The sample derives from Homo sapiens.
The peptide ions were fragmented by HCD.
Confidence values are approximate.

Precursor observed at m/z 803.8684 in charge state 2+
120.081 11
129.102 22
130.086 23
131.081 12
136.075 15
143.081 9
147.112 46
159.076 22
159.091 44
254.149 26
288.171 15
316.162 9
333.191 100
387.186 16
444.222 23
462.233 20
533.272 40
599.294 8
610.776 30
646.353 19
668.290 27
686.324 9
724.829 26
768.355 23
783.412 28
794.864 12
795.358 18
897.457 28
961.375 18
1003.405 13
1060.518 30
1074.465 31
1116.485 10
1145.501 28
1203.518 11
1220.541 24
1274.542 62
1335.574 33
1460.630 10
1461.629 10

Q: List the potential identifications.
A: ASLDC[Carbamidomethyl]YNHLAEWK 0.99

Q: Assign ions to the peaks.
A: 147.112: y(1); 333.191: y(2); 462.233: y(3); 533.272: y(4); 646.353: y(5); 783.412: y(6); 897.457: y(7); 1060.518: y(8); 1220.541: y(9); 610.776: y(9)^2; 1335.574: y(10); 668.290: y(10)^2; 724.829: y(11)^2; 768.355: y(12)^2; 159.076: b(2); 387.186: b(4); 961.375: b(8); 1074.465: b(9); 1145.501: b(10); 1274.542: b(11); 1460.630: b(12); 129.102: y(1)-H2O; 130.086: y(1)-NH3; 316.162: y(2)-NH3; 444.222: y(3)-H2O; 1203.518: y(9)-NH3; 254.149: b(3)-H2O; 131.081: a(2); 794.864: parent-H2O^2; 795.358: parent-NH3^2; 136.075: Imm-Y; 159.091: Imm-W; 1461.629: b(12) iso1

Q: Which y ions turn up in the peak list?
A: y1, y2, y3, y4, y5, y6, y7, y8, y9, y10, y11 and y12.